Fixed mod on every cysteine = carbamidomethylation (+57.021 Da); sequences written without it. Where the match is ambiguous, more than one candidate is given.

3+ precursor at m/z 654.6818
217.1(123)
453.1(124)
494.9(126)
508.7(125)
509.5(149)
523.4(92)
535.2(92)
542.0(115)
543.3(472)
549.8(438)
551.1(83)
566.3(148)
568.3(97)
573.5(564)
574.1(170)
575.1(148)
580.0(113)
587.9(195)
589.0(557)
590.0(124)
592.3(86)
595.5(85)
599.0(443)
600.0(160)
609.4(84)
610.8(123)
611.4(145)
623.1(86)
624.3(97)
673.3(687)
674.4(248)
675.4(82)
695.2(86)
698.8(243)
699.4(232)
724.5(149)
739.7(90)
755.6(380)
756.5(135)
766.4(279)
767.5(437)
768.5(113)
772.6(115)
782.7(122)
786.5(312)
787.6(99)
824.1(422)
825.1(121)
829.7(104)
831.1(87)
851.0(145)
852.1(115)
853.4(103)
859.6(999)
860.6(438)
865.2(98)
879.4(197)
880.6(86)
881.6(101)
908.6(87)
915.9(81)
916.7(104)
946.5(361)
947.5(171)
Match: MIAHLAELHCLPSALASK
Est. probability: 99%
Next best: nothing close
Mods: only the fixed ones
Formula: C86H144N24O24S2
Precursor mass error: +0.5 ppm
Matched intensity: 56%
Cleavages seen: 12 of 17
Protein match: Phosphotransferase (TCDM_04644, V5BQ43)
Location: 318-335
Taxon: Trypanosoma cruzi
Precursor neutral mass: 1961.024 Da
Assigned peaks: 217.1 a2 or y2-NH3, 453.1 b4, 508.7 b9²⁺, 549.8 y15³⁺, 566.3 b5, 573.5 y16³⁺, 589.0 b10²⁺, 599.0 y11²⁺, 673.3 y7, 674.4 y7+i, 698.8 y13²⁺, 755.6 y14²⁺, 766.4 b7, 786.5 y8, 787.6 y8+i, 824.1 y15²⁺, 829.7 b15²⁺, 859.6 y16²⁺, 865.2 b16²⁺, 879.4 b8, 880.6 b8+i, 908.6 b17²⁺, 946.5 y9, 947.5 y9+i

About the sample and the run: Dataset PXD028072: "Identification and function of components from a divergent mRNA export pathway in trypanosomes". Sample source (organism): Trypanosoma cruzi Dm28c. Affinity-purified proteins were run into 4–12% NuPAGE gel, silver-stained, excised and digested in-gel with trypsin; peptides were analysed by nano LC-MS/MS on C18 with an Orbitrap (data-dependent CID). Conditions of this sample: strain: Dm28c; treatment: pull-down bait TcSub2. Proteolytic enzyme: trypsin. MS used: LTQ Orbitrap XL ETD. Fragment tolerance: 0.5 m/z.